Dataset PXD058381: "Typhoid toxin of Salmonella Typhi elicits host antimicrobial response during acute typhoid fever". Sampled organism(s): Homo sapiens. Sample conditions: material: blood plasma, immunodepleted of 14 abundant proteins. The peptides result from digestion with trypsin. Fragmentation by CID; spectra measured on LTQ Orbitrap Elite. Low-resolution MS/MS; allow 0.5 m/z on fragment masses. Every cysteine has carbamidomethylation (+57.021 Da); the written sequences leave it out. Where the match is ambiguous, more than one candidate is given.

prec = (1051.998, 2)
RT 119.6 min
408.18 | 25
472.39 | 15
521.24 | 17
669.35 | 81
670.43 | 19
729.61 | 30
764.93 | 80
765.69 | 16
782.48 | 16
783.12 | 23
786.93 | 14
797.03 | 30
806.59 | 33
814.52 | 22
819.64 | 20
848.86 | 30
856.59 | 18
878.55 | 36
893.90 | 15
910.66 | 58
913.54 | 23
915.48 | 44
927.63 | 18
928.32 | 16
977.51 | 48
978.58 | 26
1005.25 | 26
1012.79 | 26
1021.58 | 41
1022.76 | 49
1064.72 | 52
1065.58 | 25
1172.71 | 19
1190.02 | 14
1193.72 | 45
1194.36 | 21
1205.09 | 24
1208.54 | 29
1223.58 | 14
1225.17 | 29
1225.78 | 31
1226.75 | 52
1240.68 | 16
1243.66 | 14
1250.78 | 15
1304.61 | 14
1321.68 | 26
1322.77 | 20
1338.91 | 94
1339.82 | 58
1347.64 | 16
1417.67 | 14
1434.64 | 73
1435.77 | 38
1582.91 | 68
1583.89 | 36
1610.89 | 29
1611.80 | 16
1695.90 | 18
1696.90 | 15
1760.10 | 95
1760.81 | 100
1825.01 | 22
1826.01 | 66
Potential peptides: {"ELTPEVLQEWLDELEEM": "high"}
PTMs: none
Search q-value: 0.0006
Protein's organism: Homo sapiens
Observed mass: 2101.981 Da
Residues whose order the peaks leave open: E1-T3, P4-V6, D12-E13, E16-M17
Fragment ions: [(408.18, "y3"), (521.24, "y4"), (669.35, "b6"), (670.43, "b6 M+1"), (782.48, "b7"), (878.55, "y7"), (910.66, "b8"), (1021.58, "b9-H2O"), (1064.72, "y8"), (1065.58, "y8 M+1"), (1193.72, "y9"), (1225.78, "b10"), (1304.61, "y10-NH3"), (1321.68, "y10"), (1322.77, "y10 M+1"), (1338.91, "b11"), (1339.82, "b11 M+1"), (1434.64, "y11"), (1435.77, "y11 M+1"), (1582.91, "b13"), (1583.89, "b13 M+1"), (1695.90, "b14"), (1696.90, "b14 M+1"), (1760.10, "y14"), (1825.01, "b15")]